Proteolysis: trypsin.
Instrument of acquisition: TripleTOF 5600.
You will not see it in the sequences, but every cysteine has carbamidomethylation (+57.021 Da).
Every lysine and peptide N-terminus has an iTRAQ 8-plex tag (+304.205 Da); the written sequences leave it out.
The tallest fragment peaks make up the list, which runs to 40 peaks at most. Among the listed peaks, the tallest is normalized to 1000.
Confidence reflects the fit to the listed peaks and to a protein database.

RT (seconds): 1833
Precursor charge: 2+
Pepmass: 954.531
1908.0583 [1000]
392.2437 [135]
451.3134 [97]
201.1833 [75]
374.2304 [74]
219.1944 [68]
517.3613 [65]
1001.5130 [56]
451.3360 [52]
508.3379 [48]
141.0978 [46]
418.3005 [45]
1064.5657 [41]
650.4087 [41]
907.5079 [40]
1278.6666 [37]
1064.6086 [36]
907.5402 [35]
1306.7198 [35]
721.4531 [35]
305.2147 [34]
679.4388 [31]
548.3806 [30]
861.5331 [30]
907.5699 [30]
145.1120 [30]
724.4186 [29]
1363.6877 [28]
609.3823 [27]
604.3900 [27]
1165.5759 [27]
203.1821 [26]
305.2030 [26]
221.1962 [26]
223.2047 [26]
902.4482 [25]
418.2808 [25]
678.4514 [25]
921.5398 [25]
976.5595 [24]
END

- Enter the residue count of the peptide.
  Its length is 12 residues.

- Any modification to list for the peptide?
  Nope.

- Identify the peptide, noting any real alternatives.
  SPYSYVWAAAGK [0.99]

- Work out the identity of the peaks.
  b1 at 392.2437, y1 at 451.3134, y2 at 508.3379, y4 at 650.4087, y5 at 721.4531, b5 at 902.4482, y6 at 907.5402, b6 at 1001.5130

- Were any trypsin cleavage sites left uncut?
  No, none.